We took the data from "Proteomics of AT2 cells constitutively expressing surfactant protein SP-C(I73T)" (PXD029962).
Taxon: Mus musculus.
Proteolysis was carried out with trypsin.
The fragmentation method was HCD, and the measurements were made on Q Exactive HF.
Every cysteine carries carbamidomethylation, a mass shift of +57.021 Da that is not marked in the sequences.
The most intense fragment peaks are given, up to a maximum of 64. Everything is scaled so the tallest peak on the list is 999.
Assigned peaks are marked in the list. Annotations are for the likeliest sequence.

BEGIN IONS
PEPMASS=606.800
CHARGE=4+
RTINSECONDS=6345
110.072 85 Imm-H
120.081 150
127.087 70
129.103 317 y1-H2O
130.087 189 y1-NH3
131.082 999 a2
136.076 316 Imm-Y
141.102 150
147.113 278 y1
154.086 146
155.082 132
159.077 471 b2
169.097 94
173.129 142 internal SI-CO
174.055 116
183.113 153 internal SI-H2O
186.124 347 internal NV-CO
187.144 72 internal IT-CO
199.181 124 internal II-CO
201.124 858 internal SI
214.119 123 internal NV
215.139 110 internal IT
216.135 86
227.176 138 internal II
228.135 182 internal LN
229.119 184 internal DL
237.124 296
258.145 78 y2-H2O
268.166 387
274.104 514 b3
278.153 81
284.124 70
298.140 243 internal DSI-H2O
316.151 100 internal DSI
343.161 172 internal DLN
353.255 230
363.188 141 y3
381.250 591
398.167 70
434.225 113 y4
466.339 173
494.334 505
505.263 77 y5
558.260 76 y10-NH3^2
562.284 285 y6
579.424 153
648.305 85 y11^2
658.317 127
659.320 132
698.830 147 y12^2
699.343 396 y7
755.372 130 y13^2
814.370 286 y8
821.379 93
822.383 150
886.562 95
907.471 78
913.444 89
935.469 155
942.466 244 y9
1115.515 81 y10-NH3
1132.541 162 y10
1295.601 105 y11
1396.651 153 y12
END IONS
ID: SADLNVDSIITYW(kyn)KDHGAASEK (90%)
PTMs: oxidation to kynurenine on W13 | Molecular formula: C105H162N28O38 | Calculated monoisotopic mass: 2423.1605 Da | Explained intensity: 66% | Bonds covered: 14 of 21 | Order taken from the database: S1-A2, L4-I9, S20-E21